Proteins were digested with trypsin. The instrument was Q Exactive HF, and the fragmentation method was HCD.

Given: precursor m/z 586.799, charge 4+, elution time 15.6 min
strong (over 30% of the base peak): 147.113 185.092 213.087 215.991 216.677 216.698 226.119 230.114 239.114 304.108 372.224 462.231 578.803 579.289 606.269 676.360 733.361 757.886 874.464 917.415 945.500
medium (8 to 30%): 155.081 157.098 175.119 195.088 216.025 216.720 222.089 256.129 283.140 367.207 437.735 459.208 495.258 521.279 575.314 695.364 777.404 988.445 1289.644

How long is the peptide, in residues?
Residue count: 21.

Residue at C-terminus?
K = lysine.

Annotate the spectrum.
147.113 y1+, 372.224 y3+, 695.364 y6+, 1289.644 y11+, 757.886 y13++, 239.114 b2+, 367.207 b3+, 579.289 b5+, 226.119 b6+++, 733.361 b7+

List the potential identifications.
#1 THKPDPGPPQYTSSRPPEPQK [almost certain, 99%]

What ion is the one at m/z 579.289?
Ion b5+ is the peak at m/z 579.289: the first 5 residues (THKPD), charge 1+.

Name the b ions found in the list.
b2, b3, b5, b6 and b7.

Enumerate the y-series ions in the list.
y1, y3, y6, y11 and y13.

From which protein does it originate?
Tight junction protein 2 (TJP2, A0A3Q1NJS7), residues 1108 to 1128.